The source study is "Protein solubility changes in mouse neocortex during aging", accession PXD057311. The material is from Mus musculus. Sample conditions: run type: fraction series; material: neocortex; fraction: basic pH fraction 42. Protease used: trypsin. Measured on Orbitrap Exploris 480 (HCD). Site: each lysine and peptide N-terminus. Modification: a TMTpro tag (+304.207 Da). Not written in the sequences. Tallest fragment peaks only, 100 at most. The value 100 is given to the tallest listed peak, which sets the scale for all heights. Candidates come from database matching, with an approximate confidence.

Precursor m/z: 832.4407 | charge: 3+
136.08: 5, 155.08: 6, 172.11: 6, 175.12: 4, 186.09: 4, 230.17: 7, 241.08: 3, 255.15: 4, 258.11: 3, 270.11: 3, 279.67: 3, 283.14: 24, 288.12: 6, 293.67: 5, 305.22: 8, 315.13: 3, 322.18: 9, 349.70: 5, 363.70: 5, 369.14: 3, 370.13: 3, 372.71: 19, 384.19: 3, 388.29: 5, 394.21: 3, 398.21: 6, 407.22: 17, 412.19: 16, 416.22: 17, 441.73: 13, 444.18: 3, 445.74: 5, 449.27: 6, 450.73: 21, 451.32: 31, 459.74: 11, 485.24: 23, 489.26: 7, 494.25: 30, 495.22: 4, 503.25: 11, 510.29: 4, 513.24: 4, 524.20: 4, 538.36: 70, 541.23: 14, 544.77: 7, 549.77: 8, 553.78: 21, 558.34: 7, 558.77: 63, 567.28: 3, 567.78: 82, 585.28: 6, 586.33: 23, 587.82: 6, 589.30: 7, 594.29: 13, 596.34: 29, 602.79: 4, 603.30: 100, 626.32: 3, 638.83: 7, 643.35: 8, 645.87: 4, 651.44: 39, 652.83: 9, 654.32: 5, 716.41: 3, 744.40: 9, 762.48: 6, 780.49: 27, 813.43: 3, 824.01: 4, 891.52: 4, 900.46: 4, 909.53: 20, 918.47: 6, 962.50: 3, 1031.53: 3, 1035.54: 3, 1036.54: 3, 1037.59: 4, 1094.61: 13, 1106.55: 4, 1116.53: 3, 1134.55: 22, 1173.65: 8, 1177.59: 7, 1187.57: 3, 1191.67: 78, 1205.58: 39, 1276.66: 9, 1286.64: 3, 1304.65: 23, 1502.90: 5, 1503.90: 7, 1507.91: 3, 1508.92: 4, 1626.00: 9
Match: GSHGTSSSEAVPGQEELSK (prob. 0.99)
Molecular formula: C92[13C]14H173N25[15N]4O39
Theoretical neutral mass: 2494.2797 Da
Error: +8.3 ppm
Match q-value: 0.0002
Protein match: Rab11 family-interacting protein 5 (Rab11fip5, Q8R361)
Measured neutral mass: 2494.300 Da
Residues the ladder does not order: G1-S2
Marked peaks:
- 451.32: y1 +K
- 538.36: y2 +S
- 651.44: y3 +L
- 780.49: y4 +E
- 909.53: y5 +E
- 1037.59: y6 +Q
- 1094.61: y7 +G
- 1191.67: y8 +P
- 596.34: y8++
- 645.87: y9++ +V
- 449.27: b2 +GS
- 586.33: b3 +H
- 293.67: b3++
- 643.35: b4 +G
- 322.18: b4++
- 744.40: b5 +T
- 372.71: b5++
- 416.22: b6++ +S
- 918.47: b7 +S
- 459.74: b7++
- 503.25: b8++ +S
- 1134.55: b9 +E
- 567.78: b9++
- 1205.58: b10 +A
- 603.30: b10++
- 1304.65: b11 +V
- 652.83: b11++
- 762.48: y4-H2O
- 891.52: y5-H2O
- 510.29: y6-H2O++
- 1173.65: y8-H2O
- 587.82: y8-NH3++
- 363.70: b5-H2O++
- 813.43: b6-H2O
- 407.22: b6-H2O++
- 900.46: b7-H2O
- 450.73: b7-H2O++
- 494.25: b8-H2O++
- 1116.53: b9-H2O
- 558.77: b9-H2O++
- 1187.57: b10-H2O
- 594.29: b10-H2O++
- 1286.64: b11-H2O
- 558.34: a3
- 716.41: a5
- 1106.55: a9
- 1177.59: a10
- 1276.66: a11
- 155.08: internal PG
- 186.09: internal GQ
- 258.11: internal QE
- 270.11: internal SEA-H2O
- 283.14: internal PGQ
- 288.12: internal SEA
- 315.13: internal GQE
- 412.19: internal PGQE
- 444.18: internal GQEE
- 541.23: internal PGQEE
- 654.32: internal PGQEEL
- 305.22: intact tag